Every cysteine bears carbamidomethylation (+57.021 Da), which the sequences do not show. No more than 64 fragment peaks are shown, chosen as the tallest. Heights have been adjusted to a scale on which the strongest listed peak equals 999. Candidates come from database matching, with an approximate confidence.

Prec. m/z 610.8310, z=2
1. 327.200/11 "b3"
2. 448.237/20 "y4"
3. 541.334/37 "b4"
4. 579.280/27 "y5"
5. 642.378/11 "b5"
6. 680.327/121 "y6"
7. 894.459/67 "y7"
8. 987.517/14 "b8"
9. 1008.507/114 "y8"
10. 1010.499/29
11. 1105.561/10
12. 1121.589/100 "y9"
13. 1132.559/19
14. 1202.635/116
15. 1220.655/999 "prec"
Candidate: VLNK[hydroxyisobutyryl]TMDVSK, probability 90%
Chemical formula: C52H93N13O18S; Mass error: -0.6 ppm; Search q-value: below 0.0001; From protein: Proteasome subunit alpha type-4 (Psma4, Q9R1P0); Position in protein: 196-205; Organism: Mus musculus

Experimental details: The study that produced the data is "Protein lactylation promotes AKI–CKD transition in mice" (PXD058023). The sample was sourced from Mus musculus. Experimental condition: material: kidney. Protease: trypsin. For these measurements the instrument was timsTOF Pro. The peak lists were processed by MaxQuant, which moves fragments of known charge to their 1+ m/z.